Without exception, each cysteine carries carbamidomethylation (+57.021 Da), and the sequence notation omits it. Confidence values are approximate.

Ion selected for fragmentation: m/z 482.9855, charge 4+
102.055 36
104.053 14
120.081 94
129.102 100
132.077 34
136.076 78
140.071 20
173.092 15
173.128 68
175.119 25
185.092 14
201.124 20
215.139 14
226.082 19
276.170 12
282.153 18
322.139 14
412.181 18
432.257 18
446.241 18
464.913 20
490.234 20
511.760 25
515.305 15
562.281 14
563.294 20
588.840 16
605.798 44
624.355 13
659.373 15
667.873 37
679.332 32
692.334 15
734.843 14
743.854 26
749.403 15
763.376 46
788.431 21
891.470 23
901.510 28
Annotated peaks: y1 +R at 175.119, y3 +KE at 432.257, y4 +M at 563.294, y4++ at 282.153, y5 +E at 692.334, y6 +A at 763.376, y7 +K at 891.470, y7++ at 446.241, y8++ +M at 511.760, y9++ +T at 562.281, y10++ +S at 605.798, y11++ +F at 679.332, y12++ +E at 743.854, y12-H2O++ at 734.843, b2-NH3 at 226.082, int. SL-CO at 173.128, int. SL at 201.124, E immonium at 102.055, M immonium at 104.053, F immonium at 120.081
ID: NQSLEFSTMKAEMKER (prob. 0.99)
Chemical formula: C80H133N23O28S2
Theoretical neutral mass: 1927.9132 Da
Precursor error: -0.1 ppm
Backbone bonds with an ion: 11 of 15
Organism: Homo sapiens
Observed mass: 1927.913 Da
Order taken from the database: N1-L4, K14-E15

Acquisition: Biological source: Homo sapiens. Conditions of this sample: material: ejaculated spermatozoa. Proteolysis: trypsin. Ion dissociation was performed by HCD.